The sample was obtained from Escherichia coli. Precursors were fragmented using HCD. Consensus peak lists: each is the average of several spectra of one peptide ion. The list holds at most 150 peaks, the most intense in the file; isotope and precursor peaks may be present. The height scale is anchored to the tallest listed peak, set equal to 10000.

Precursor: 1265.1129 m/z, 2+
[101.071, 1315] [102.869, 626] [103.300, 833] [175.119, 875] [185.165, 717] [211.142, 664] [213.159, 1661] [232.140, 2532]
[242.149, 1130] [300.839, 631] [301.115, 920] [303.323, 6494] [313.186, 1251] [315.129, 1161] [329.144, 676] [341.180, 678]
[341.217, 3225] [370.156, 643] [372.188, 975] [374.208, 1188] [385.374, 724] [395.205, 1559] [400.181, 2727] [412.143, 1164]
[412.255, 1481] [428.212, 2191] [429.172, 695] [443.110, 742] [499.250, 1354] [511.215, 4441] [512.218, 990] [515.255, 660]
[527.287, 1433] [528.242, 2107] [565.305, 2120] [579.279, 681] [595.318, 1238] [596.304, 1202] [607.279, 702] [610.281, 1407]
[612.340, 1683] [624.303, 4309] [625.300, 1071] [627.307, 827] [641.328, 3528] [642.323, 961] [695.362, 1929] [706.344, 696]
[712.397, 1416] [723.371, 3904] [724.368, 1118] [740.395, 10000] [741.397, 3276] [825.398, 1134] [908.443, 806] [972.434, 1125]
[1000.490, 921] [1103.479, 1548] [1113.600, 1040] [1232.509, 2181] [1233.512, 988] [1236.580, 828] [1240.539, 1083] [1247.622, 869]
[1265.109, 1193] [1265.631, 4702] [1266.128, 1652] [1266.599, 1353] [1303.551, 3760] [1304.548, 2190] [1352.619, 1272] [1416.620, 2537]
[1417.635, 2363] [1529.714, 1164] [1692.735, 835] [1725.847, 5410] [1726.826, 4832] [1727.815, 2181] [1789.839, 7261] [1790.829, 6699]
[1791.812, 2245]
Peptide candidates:
#1 VLQADNVPYILAEMM(ox)MEGLYGR | 0.80
#2 VLQADNVPYILAEMMM(ox)EGLYGR | 0.10
#3 VLQADNVPYILAEM(ox)MMEGLYGR | 0.05
From protein: Glutaminase 1 (glsA1, P77454)
Position in protein: 225-246
Taxon: Escherichia coli
Fragment assignments for the first candidate: 175.12 y1, 232.14 y2, 395.21 y3, 565.31 y5, 825.40 y7, 972.43 y8, 1103.48 y9, 1232.51 y10, 1303.55 y11, 1416.62 y12, 1529.71 y13, 1789.84 y15, 213.16 b2, 341.22 b3, 412.26 b4, 527.29 b5, 641.33 b6, 740.40 b7, 1000.49 b9, 1113.60 b10, 908.44 y8-CH4SO, 1352.62 y12-CH4SO, 1725.85 y15-CH4SO, 624.30 b6-NH3, 723.37 b7-NH3, 185.17 a2, 712.40 a7, 1265.11 prec++, 242.15 int(LQ), 301.12 int(ADN), 313.19 int(LQA), 315.13 int(QAD), 329.14 int(DNV), 374.21 int(PYI), 400.18 int(ADNV), 428.21 int(LQAD), 429.17 int(QADN), 101.07 immonium Q, 625.30 b6-NH3 isotope, 642.32 b6 isotope, 724.37 b7-NH3 isotope, 741.40 b7 isotope, 1233.51 y10 isotope, 1304.55 y11 isotope, 1417.64 y12 isotope, 1726.83 y15-CH4SO isotope, 1727.82 y15-CH4SO 2nd isotope, 1790.83 y15 isotope, 1791.81 y15 2nd isotope